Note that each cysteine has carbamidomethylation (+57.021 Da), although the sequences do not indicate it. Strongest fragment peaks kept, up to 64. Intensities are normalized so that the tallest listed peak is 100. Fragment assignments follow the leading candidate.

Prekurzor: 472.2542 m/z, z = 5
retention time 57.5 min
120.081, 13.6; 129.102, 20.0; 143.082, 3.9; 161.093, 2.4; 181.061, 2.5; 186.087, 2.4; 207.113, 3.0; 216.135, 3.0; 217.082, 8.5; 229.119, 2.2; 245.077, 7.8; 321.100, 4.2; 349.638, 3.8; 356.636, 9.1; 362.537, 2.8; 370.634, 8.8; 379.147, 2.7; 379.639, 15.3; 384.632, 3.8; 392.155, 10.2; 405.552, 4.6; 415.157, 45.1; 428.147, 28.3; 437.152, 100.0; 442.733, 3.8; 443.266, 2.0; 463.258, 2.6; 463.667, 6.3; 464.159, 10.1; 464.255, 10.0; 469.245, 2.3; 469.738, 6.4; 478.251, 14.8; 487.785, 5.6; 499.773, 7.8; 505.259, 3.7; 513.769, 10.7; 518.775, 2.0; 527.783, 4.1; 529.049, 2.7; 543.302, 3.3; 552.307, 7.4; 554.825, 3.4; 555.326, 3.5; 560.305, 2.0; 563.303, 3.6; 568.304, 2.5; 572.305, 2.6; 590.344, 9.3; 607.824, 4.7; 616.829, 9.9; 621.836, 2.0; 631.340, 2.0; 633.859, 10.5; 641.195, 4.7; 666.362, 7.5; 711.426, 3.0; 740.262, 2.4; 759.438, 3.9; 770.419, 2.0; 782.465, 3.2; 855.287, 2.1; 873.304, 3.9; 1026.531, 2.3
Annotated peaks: [(143.08, "y2-H2O"), (161.09, "y2"), (217.08, "a2"), (245.08, "b2"), (442.73, "b8^2"), (469.25, "b9-H2O^2"), (469.74, "b9-NH3^2"), (478.25, "b9^2"), (487.79, "y10^2"), (505.26, "b10-NH3^2"), (513.77, "b10^2"), (543.30, "y11-H2O^2"), (552.31, "y11^2"), (560.31, "y6"), (563.30, "b11^2"), (607.82, "y12-H2O^2"), (616.83, "y12^2"), (631.34, "y7"), (666.36, "y13^2"), (759.44, "y8"), (770.42, "b7"), (1026.53, "b10")]
Possible identities:
1. DEAKRVANAAVEESKKAAEKAAA (99%)
PTMs: none | Chemical formula: C98H169N31O36 | Monoisotopic mass: 2356.2347 Da | Mass error: -0.0 ppm | Share of listed intensity explained: 23% | Cleavages seen: 12 of 22 | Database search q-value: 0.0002

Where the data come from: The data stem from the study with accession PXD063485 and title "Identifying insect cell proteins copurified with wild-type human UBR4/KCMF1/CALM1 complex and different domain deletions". This one is from Trichoplusia ni. The sample: strain: High Five cells; material: purified recombinant human UBR4/KCMF1/CALM1 complex with copurified insect proteins; extract: HisTrap affinity and size-exclusion purification. Digested with Asp-N. Note that the data were acquired on Orbitrap Exploris 480 with HCD fragmentation.